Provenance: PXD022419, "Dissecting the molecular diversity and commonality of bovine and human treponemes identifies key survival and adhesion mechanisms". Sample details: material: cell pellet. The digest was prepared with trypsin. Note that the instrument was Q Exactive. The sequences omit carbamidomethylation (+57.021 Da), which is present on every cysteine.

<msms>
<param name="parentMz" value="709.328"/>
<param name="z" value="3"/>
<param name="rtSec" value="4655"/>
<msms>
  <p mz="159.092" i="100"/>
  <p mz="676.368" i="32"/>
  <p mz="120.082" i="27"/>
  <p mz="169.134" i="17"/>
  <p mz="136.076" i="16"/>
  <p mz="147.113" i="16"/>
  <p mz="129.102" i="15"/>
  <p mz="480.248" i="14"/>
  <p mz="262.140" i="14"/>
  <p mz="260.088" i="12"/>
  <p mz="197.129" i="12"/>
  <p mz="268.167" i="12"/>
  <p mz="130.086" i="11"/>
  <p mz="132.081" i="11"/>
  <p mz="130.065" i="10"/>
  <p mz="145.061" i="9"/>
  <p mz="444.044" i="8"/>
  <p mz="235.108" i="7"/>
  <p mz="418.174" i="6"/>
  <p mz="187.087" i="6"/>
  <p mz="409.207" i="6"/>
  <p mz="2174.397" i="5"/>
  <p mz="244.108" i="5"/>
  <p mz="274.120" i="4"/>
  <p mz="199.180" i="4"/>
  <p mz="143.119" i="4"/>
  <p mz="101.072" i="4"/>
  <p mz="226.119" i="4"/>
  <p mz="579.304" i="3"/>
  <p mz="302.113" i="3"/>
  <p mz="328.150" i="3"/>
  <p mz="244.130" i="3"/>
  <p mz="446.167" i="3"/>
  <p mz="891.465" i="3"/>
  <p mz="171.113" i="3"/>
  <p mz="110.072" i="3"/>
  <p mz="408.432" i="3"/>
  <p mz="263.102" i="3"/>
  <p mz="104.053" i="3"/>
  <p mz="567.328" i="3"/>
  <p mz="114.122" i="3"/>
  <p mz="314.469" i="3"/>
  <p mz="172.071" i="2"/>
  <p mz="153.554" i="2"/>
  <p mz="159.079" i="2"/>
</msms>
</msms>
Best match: SGDWLDFGWGNNTPVAFDK (confident, 99%)
Monoisotopic mass: 2124.9541 Da
Explained intensity: 78%
Bonds covered: 9 of 18
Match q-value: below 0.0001
From protein: Butyryl-CoA:acetate CoA-transferase (HMPREF9195_00256, A0AA87TFH0)
Protein positions: 23-41
Residues the ladder does not order: S1-G2, L5-N11, N12-T13, P14-V15
Explained peaks: y1 = 147.113 | y2 = 262.140 | y3 = 409.207 | y4 = 480.248 | y6 = 676.368 | y8 = 891.465 | b2 = 145.061 | b3 = 260.088 | b4 = 446.167 | y1-H2O = 129.102 | y1-NH3 = 130.086 | y2-H2O = 244.130 | a4 = 418.174 | int. VA-CO = 143.119 | int. PV-CO = 169.134 | int. VA = 171.113 | int. GN = 172.071 | int. PV = 197.129 | int. DF-CO = 235.108 | int. GW = 244.108 | int. DF = 263.102 | int. PVA = 268.167 | int. DW-CO = 274.120 | int. DW = 302.113 | imm F = 120.082 | imm W = 159.092